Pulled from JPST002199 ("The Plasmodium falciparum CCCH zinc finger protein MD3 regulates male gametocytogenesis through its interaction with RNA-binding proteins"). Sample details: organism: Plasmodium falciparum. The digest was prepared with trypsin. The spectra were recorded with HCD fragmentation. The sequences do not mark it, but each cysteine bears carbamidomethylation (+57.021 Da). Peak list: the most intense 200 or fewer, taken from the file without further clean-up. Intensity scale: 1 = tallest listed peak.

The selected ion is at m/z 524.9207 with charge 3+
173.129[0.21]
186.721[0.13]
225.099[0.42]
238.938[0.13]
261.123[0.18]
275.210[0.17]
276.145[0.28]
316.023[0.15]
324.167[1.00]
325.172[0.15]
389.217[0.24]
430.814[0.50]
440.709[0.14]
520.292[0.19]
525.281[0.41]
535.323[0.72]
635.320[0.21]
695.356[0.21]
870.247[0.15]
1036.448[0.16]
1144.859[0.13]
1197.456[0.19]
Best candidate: HSVPVDNECPYKK, confident, 99%
Modifications: only the fixed ones
Monoisotopic mass: 1571.7402 Da
Share of listed intensity explained: 60%
Observed mass: 1571.740 Da
Specificity: one end was not made by the enzyme
Matched peaks:
225.10	b2
261.12	PY internal
275.21	y2
324.17	b3
325.17	b3 iso1
389.22	PYK internal
520.29	b5
535.32	y4
635.32	b6
695.36	y5
1036.45	y8-NH3